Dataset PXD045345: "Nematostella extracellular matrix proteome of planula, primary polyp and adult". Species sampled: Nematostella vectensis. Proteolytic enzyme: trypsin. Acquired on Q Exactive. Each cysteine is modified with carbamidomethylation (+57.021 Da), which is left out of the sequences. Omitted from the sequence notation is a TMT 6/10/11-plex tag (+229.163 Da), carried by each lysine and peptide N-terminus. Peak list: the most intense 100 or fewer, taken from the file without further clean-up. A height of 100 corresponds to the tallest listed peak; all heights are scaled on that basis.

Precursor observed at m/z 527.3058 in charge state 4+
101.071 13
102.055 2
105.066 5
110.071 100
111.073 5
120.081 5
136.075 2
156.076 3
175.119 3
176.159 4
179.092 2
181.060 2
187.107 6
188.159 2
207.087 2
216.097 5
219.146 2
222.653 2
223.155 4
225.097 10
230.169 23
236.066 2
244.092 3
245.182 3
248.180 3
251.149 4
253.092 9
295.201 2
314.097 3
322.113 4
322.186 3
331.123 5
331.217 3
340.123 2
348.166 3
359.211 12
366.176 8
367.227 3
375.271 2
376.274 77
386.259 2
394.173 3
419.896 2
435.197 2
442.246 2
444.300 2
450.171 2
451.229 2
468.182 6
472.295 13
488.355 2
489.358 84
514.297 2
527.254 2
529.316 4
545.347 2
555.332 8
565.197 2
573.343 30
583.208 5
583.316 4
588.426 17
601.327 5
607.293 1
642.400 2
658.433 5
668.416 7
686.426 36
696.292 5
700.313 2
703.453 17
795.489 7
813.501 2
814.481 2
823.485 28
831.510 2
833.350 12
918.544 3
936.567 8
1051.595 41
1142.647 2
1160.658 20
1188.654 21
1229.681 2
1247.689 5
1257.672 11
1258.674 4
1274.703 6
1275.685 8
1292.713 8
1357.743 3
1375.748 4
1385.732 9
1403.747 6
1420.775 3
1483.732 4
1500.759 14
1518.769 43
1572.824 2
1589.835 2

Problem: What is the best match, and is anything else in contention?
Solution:
  EITLHIDHSQDVLK | confident

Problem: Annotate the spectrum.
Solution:
ion	m/z
y1	376.274
y2	489.358
y2^2+	245.182
y3	588.426
y4	703.453
y5	831.510
y6	918.544
y10	1420.775
b1	359.211
b2	472.295
b3	573.343
b4	686.426
b5	823.485
b6	936.567
b7	1051.595
b8	1188.654
b9	1275.685
b10	1403.747
b11	1518.769
y5-H2O	813.501
y5-NH3	814.481
b3-H2O	555.332
b4-H2O	668.416
b9-H2O	1257.672
b10-H2O	1385.732
b11-H2O	1500.759
a1	331.217
a2	444.300
a3	545.347
a4	658.433
a5	795.489
a8	1160.658
a9	1247.689
a10	1375.748
internal-HS-H2O	207.087
internal-SQ	216.097
internal-LH-CO	223.155
internal-HS	225.097
internal-QD	244.092
internal-LH	251.149
internal-DH	253.092
internal-DHS-H2O	322.113
internal-SQD	331.123
internal-DHS	340.123
internal-HID	366.176
internal-DHSQ	468.182
Imm-Q	101.071
Imm-E	102.055
Imm-H	110.071
whole tag	230.169
Imm-H iso1	111.073
b9-H2O iso1	1258.674

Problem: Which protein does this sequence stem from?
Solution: Dystroglycan (NEMVEDRAFT_v1g237734, A7REW4), residues 105 to 118.

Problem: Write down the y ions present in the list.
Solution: y1, y2, y3, y4, y5, y6 and y10.

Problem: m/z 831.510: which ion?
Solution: The ion observed at m/z 831.510 is y5. It represents the last 5 residues (QDVLK), charge 1+.